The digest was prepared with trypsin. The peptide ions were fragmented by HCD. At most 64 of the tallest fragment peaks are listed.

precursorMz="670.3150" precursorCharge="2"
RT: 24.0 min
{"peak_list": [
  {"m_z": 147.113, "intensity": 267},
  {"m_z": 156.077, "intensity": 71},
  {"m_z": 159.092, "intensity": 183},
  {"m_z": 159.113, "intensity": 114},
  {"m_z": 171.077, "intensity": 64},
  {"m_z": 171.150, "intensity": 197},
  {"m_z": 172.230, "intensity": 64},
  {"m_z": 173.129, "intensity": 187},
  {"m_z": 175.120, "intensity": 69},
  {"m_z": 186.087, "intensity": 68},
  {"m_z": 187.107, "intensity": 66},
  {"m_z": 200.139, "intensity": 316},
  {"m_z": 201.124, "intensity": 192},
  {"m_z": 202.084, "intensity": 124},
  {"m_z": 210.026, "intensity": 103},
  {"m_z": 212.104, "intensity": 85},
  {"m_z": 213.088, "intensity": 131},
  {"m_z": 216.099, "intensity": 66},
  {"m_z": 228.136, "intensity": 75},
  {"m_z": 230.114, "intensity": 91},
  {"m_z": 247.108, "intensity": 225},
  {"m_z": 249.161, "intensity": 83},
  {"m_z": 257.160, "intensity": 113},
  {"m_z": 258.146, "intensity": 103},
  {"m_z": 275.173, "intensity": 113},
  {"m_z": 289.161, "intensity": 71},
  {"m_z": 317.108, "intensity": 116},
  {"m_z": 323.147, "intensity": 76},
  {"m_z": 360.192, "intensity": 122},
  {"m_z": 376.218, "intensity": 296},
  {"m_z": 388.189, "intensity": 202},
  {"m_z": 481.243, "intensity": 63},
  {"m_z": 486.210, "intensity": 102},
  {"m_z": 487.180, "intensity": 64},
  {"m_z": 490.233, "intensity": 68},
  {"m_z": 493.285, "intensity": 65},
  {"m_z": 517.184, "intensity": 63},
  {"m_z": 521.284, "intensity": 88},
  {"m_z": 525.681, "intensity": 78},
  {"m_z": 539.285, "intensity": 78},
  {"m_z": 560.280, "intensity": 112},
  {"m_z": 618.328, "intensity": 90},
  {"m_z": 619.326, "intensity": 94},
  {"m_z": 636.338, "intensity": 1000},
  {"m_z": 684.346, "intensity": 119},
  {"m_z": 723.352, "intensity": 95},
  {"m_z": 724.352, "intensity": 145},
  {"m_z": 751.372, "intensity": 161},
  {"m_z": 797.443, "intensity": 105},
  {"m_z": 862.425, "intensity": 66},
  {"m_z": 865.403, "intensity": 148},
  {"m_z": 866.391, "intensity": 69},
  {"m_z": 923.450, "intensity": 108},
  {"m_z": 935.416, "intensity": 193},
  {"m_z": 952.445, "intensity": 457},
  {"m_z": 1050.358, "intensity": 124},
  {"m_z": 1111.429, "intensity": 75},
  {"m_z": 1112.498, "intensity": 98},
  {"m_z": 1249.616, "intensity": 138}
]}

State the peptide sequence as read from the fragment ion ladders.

Neutral mass 1338.615 Da (precursor m/z 670.3150, 2+).

y fragments, read from the C-terminus, starting with one water and one proton (19.018):
y1 147.113: +128.095 = K
y2 275.173: +128.060 = Q
y3 376.218: +101.045 = T
y4 539.285: +163.067 = Y
y5 636.338: +97.053 = P
y6 751.372: +115.034 = D
y7 865.403: +114.031 = N
y8 952.445: +87.042 = S
Taking the last y ion from MH+ leaves 387.18 = a gap of unknown composition

That gives {387.18}SNDPYTQK; these steps do not settle the rest.

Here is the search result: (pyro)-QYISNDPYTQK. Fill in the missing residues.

387.18: (pyro)-QYI, 387.179 by calculation
Total: 1338.609 Da calculated, 1338.615 Da from the precursor.

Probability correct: 99%
Assignments: 636.338 -> y5+ | 952.445 -> y8+ | 376.218 -> y3+ | 147.113 -> y1+ | 247.108 -> a2+ | 388.189 -> b3+ | 935.416 -> y8-NH3+ | 201.124 -> internal IS | 173.129 -> internal IS-CO | 751.372 -> y6+ | 865.403 -> y7+ | 213.088 -> internal DP | 202.084 -> internal SN | 360.192 -> a3+ | 317.108 -> internal SND | 257.160 -> y2-H2O+ | 275.173 -> y2+ | 258.146 -> y2-NH3+ | 230.114 -> internal TQ | 618.328 -> y5-H2O+ | 212.104 -> internal TQ-H2O | 539.285 -> y4+ | 490.233 -> internal PYTQ